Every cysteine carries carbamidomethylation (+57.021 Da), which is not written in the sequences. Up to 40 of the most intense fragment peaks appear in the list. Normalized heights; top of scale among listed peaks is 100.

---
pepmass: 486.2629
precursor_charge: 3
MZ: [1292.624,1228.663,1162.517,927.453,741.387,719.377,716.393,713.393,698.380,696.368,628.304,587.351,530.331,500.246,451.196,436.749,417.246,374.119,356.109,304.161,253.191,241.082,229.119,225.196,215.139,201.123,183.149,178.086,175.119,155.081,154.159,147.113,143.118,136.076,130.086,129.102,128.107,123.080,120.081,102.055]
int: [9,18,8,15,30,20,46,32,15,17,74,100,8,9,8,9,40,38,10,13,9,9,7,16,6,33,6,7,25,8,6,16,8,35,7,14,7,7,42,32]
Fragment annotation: y1 +R = 175.119, y2 +E = 304.161, y3 +L = 417.246, y4 +L = 530.331, y5 +G = 587.351, y6 +E = 716.393, y10 = 1228.663, b2 +DI = 229.119, b4 +RD = 500.246, b5 +Q = 628.304, b6 +L = 741.387, b8 +EG = 927.453, y6-H2O = 698.380, a2 = 201.123, a6 = 713.393, immonium E = 102.055
Putative peptide: DIRDQLEGLLER
Posterior probability: 99%
PTMs: none; Bond coverage: 9 of 11; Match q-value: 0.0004; Residues whose order the peaks leave open: D1-I2, R3-D4

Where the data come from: The origin of the sample is Nicotiana benthamiana. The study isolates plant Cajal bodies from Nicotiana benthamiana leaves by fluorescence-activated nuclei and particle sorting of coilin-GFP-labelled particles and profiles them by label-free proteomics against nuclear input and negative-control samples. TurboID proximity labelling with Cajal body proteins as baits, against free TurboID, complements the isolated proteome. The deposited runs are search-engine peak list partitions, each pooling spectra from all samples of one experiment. Recorded for this sample: material: leaf nuclear fractions and isolated Cajal bodies; extract: fluorescence-activated sorted nuclei and particles, crosslink reversed; method: label-free, Orbitrap Exploris 480, top20 HCD; pooled peak list. Digestion: trypsin. The software merged each recognised isotope cluster into one peak at charge 1.